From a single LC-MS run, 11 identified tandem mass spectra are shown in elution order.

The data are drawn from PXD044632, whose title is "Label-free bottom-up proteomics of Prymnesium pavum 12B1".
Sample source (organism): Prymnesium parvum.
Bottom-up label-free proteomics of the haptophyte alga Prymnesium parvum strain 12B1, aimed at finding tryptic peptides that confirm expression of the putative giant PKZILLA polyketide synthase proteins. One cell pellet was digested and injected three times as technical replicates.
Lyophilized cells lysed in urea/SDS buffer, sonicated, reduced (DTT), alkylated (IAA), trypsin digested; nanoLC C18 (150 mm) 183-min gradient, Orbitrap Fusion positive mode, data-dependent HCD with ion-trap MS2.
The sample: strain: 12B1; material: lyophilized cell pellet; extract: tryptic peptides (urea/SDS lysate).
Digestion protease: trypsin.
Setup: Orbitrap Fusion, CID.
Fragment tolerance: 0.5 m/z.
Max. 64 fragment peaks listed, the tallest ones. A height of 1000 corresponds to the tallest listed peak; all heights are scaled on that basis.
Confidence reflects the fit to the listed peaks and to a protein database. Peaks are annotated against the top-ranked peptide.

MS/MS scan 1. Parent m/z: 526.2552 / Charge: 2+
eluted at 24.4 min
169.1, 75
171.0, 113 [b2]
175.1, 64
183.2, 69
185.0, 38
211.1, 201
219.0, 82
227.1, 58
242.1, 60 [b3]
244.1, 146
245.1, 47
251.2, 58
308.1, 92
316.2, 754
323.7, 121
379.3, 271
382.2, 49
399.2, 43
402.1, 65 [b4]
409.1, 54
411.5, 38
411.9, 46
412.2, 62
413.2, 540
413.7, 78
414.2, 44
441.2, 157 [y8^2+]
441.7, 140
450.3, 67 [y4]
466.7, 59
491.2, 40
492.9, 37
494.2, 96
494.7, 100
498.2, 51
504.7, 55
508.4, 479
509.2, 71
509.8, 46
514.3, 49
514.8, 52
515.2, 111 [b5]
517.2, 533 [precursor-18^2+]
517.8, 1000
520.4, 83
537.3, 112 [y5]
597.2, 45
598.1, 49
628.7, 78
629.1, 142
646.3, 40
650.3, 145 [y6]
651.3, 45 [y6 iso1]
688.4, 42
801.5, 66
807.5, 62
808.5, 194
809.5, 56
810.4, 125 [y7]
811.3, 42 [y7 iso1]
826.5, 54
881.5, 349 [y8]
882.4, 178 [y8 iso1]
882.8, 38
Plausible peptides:
1. AVAC[+57.0215]ISDSTK - 99%
Calculated mass: 1050.5016 Da
Precursor error: -5.4 ppm
Backbone bonds with an ion: 5 of 9
Taxon: Prymnesium parvum
Neutral mass: 1050.496 Da
Order taken from the database: A1-V2, D7-K10

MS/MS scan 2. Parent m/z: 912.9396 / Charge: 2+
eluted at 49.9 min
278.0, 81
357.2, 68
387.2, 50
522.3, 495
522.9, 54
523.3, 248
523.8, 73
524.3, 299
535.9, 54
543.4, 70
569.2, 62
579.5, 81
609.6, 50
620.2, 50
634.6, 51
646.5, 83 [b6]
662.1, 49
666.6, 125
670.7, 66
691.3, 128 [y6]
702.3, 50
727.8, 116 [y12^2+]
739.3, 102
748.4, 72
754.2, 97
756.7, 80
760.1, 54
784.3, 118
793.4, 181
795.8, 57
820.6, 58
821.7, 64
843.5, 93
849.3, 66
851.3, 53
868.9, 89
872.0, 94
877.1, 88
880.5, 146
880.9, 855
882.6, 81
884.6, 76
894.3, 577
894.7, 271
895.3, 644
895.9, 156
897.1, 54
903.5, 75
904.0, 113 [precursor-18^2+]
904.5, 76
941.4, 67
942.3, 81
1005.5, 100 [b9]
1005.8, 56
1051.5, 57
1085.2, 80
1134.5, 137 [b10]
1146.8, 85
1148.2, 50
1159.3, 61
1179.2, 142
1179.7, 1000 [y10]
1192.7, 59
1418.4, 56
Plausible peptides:
1. IGLSM[+15.9949]KPYVEGEENSR - 90%
Calculated mass: 1823.8724 Da
Precursor error: -4.2 ppm
Backbone bonds with an ion: 4 of 15
Taxon: Prymnesium parvum
Neutral mass: 1823.865 Da
Order taken from the database: I1-S4, M5-K6, P7-V9, G11-R16

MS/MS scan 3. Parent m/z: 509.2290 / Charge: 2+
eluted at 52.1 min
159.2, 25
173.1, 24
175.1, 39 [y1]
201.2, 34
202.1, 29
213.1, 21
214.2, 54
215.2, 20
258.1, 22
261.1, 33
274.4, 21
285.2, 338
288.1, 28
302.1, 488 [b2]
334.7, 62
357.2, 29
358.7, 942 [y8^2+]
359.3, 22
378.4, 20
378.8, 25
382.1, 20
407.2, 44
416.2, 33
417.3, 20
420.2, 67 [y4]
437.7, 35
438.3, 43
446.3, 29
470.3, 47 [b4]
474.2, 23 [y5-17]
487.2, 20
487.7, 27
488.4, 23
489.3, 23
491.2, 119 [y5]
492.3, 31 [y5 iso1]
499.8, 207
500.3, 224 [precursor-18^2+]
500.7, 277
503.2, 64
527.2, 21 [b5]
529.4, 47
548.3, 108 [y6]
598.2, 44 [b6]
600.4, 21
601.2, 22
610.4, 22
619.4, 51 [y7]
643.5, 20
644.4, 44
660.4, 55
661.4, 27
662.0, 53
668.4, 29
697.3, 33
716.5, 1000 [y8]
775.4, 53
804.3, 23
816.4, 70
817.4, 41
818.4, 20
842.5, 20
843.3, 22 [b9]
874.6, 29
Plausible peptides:
1. WDPAGAGGMR - 99%
Calculated mass: 1016.4498 Da
Precursor error: -6.2 ppm
Backbone bonds with an ion: 6 of 9
Taxon: Prymnesium parvum
Neutral mass: 1016.443 Da
Order taken from the database: W1-D2, G7-M9

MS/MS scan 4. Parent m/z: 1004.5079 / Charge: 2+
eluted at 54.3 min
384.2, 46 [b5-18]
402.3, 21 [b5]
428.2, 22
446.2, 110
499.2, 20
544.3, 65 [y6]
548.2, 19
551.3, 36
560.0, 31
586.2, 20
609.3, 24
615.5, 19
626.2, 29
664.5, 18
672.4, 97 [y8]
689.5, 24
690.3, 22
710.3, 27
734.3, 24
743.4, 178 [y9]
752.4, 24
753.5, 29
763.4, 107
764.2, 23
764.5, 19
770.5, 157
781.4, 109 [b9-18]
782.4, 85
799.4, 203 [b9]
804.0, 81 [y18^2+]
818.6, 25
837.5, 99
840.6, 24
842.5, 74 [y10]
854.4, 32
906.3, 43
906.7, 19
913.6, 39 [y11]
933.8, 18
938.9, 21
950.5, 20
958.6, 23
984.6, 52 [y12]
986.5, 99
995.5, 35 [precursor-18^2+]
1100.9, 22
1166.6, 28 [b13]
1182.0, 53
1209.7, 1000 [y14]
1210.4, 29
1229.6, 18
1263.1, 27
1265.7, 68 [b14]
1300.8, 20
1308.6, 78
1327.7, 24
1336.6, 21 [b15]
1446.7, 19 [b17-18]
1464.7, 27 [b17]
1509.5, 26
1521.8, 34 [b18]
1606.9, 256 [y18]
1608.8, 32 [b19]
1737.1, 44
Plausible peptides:
1. AAASTPSNVPQAAVAGAGSGAPR - 99%
Calculated mass: 2007.0134 Da
Precursor error: -6.0 ppm
Backbone bonds with an ion: 10 of 22
Taxon: Prymnesium parvum
Neutral mass: 2007.001 Da
Order taken from the database: A1-T5, P6-V9, P10-Q11, G16-A17, G20-R23

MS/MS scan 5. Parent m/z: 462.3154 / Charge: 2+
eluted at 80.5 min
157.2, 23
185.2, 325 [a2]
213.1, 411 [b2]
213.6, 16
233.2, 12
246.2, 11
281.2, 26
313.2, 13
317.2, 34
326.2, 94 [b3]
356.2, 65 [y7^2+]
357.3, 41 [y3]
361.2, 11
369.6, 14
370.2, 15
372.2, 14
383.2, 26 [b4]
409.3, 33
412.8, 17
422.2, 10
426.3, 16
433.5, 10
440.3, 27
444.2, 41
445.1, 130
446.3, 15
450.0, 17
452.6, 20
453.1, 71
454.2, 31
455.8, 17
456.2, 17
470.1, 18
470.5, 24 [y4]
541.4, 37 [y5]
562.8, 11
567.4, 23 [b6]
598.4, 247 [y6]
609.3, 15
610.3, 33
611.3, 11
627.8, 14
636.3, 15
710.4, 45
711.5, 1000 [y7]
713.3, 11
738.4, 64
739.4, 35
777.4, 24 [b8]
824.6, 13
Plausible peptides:
1. VIIGALPLK - 99%
Calculated mass: 922.6215 Da
Precursor error: -5.7 ppm
Backbone bonds with an ion: 6 of 8
Taxon: Prymnesium parvum
Neutral mass: 922.616 Da
Order taken from the database: V1-I2, P7-L8

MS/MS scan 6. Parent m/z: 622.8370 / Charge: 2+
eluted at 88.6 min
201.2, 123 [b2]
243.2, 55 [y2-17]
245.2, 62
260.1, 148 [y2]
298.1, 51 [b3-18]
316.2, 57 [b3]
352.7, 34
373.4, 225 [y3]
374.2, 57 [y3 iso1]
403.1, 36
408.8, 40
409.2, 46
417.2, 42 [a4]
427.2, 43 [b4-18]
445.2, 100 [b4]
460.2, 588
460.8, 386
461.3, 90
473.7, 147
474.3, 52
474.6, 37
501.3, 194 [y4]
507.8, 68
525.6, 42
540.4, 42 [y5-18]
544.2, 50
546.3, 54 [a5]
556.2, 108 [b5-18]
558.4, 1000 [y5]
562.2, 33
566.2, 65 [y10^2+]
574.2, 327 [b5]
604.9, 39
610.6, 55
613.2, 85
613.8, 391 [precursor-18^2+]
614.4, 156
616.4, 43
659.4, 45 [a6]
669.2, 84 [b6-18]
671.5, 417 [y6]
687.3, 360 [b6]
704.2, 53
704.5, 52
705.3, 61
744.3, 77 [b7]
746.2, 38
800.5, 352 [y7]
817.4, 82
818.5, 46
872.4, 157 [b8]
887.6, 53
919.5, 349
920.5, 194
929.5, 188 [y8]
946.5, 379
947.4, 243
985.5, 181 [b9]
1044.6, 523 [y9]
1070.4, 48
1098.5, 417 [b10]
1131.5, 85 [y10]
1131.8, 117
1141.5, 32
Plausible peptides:
1. LSDEEIGQLLK - 99%
Calculated mass: 1243.6660 Da
Precursor error: -5.2 ppm
Backbone bonds with an ion: 10 of 10
Taxon: Prymnesium parvum
Neutral mass: 1243.659 Da
Order taken from the database: none

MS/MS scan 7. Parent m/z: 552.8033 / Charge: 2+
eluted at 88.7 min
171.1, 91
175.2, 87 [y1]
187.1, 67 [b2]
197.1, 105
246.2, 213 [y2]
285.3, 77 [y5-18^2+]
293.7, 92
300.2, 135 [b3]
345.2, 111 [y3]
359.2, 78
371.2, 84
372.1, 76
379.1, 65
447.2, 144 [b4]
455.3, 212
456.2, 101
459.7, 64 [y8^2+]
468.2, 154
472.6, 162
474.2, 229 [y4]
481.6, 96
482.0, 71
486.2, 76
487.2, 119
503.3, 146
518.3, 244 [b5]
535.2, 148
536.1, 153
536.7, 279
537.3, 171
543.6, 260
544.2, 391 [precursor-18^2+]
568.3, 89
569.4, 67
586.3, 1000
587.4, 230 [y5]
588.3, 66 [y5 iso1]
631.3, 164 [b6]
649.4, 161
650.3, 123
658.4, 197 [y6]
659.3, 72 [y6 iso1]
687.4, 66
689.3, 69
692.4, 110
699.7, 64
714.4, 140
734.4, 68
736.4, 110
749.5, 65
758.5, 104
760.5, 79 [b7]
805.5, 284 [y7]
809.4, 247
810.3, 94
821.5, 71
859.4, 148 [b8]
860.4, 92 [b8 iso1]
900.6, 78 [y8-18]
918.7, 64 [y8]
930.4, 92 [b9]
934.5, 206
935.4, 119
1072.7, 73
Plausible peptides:
1. GELFALEVAR - 99%
Calculated mass: 1103.5975 Da
Precursor error: -4.9 ppm
Backbone bonds with an ion: 8 of 9
Taxon: Prymnesium parvum
Neutral mass: 1103.592 Da
Order taken from the database: G1-E2

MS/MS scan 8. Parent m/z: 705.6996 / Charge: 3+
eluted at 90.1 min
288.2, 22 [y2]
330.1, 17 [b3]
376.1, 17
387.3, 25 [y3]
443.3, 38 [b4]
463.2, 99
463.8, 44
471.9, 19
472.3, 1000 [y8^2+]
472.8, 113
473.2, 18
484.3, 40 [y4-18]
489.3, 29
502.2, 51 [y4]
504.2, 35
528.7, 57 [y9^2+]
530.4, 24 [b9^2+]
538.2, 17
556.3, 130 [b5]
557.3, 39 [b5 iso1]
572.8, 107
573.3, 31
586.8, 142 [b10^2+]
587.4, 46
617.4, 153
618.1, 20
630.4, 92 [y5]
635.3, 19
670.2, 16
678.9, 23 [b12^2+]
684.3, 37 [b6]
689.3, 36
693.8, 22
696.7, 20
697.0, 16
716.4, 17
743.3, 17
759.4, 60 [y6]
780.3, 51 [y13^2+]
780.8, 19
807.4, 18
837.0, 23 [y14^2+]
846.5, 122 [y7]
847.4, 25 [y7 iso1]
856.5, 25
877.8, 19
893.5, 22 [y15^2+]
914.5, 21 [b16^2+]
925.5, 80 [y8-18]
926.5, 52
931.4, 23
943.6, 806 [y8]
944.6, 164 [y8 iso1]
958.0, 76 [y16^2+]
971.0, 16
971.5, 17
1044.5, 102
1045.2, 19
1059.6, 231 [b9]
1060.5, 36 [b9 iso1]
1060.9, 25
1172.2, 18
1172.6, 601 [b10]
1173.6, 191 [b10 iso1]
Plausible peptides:
1. AEELLKPDYLPSEQDVLR - 99%
Calculated mass: 2114.0895 Da
Precursor error: -5.9 ppm
Backbone bonds with an ion: 13 of 17
Taxon: Prymnesium parvum
Neutral mass: 2114.077 Da
Order taken from the database: A1-E2, P7-Y9, L17-R18

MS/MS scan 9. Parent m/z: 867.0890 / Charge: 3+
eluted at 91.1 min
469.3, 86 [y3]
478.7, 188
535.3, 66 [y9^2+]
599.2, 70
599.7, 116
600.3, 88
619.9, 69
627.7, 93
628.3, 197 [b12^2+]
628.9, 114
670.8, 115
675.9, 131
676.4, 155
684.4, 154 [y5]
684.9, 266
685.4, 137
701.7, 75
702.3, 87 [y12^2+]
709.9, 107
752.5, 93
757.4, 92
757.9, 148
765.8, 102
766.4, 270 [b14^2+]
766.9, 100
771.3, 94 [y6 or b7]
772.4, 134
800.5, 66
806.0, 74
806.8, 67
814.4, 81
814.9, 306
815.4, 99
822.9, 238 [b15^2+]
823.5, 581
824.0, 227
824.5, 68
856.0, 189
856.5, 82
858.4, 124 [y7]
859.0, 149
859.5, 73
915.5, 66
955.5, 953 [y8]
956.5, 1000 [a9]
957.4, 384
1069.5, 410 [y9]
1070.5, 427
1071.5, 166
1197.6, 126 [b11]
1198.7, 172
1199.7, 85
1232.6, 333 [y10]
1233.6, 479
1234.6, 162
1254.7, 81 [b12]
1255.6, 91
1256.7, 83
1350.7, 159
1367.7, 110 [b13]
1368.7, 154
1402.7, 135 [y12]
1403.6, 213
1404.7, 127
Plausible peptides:
1. LNAYHTAVNNVGIYNPSSNTFFR - 90%
Calculated mass: 2598.2615 Da
Precursor error: -6.3 ppm
Backbone bonds with an ion: 8 of 22
Taxon: Prymnesium parvum
Neutral mass: 2598.245 Da
Order taken from the database: L1-V11, N19-T20, F21-R23

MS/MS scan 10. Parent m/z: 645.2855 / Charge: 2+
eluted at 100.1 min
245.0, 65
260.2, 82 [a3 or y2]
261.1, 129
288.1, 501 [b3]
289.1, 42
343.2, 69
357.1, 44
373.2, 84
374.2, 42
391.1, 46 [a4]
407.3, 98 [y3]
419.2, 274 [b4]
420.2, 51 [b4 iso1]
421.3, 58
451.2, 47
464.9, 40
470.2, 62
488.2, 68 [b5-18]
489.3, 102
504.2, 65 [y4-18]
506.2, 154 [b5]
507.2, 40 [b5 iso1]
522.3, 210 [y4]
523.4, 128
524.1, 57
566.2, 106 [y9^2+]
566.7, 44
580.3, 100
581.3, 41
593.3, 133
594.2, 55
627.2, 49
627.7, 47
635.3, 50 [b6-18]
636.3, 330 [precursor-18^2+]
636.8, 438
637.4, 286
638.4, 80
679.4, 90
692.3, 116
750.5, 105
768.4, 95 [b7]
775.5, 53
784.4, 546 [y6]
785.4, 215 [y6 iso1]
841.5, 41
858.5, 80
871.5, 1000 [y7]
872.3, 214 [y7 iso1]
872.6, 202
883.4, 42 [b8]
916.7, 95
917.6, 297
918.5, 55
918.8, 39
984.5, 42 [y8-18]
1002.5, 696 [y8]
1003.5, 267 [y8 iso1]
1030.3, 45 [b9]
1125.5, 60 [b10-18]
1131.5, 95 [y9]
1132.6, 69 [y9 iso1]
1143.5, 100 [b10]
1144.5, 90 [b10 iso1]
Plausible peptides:
1. TGEMSFDDFLK - 99%
Calculated mass: 1288.5646 Da
Precursor error: -6.3 ppm
Backbone bonds with an ion: 8 of 10
Taxon: Prymnesium parvum
Neutral mass: 1288.556 Da
Order taken from the database: T1-G2, F6-D7

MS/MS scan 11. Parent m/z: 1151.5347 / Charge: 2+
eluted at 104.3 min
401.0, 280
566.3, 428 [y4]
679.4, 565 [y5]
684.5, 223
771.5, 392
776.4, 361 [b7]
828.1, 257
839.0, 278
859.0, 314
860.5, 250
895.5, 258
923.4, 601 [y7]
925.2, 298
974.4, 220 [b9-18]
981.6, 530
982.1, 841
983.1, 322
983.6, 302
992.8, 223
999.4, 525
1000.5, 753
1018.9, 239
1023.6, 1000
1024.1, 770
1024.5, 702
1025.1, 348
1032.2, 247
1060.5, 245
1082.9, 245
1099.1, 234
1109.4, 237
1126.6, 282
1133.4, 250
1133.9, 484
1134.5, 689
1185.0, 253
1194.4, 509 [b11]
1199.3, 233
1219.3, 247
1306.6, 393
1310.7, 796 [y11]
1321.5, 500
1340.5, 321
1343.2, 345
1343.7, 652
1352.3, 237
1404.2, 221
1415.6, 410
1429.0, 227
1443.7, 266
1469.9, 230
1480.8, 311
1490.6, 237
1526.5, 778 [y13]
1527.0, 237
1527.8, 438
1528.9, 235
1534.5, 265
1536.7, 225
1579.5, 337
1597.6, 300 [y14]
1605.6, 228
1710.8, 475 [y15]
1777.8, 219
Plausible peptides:
1. TDLVYLATDSDNADELEYVR - 90%
Calculated mass: 2301.0649 Da
Precursor error: -4.3 ppm
Backbone bonds with an ion: 8 of 19
Taxon: Prymnesium parvum
Neutral mass: 2301.055 Da
Order taken from the database: T1-Y5, T8-D9, S10-D11, N12-A13, D14-E15, E17-R20